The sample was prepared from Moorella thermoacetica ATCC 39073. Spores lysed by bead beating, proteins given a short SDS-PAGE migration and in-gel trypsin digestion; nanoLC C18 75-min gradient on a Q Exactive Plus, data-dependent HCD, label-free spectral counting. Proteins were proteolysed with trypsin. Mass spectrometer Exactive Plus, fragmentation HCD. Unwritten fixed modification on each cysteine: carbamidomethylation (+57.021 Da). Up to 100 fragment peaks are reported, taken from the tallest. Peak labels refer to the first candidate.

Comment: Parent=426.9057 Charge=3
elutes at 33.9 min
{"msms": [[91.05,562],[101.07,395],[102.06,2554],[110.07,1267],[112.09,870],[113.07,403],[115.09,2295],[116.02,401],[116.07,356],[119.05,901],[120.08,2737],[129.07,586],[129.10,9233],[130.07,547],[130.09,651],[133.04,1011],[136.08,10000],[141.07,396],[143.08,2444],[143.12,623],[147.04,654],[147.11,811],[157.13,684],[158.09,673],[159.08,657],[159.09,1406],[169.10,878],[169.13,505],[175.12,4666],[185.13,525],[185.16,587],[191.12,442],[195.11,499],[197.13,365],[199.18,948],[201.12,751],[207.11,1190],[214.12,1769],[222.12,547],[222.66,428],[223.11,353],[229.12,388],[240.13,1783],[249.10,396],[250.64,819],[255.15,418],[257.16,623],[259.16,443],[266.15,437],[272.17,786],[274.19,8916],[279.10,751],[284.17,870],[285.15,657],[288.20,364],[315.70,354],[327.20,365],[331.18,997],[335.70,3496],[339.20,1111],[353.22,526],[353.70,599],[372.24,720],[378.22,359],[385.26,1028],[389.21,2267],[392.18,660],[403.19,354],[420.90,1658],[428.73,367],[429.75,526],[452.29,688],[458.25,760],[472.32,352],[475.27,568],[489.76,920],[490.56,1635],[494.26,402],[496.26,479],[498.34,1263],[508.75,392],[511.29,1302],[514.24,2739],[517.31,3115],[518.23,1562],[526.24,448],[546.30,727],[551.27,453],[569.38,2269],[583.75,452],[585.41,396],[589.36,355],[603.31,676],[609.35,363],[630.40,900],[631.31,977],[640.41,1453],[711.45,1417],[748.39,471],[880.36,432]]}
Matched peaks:
175.12: y1
274.19: y2
389.21: y3
195.11: y3²⁺
517.31: y4
259.16: y4²⁺
630.40: y5
315.70: y5²⁺
372.24: y6²⁺
429.75: y7²⁺
511.29: y8²⁺
158.09: y1-NH3
257.16: y2-NH3
250.64: y4-NH3²⁺
240.13: b2-H2O
518.23: b4-H2O
631.31: b5-H2O
494.26: b8-H2O²⁺
102.06: a1
420.90: p-H2O³⁺
392.18: internal YDL
112.09: imm R-NH3
136.08: imm Y
Call: EKYDLIKDVR
Probability correct: 99%
Calculated monoisotopic mass: 1277.6980 Da
Neutral mass: 1277.695 Da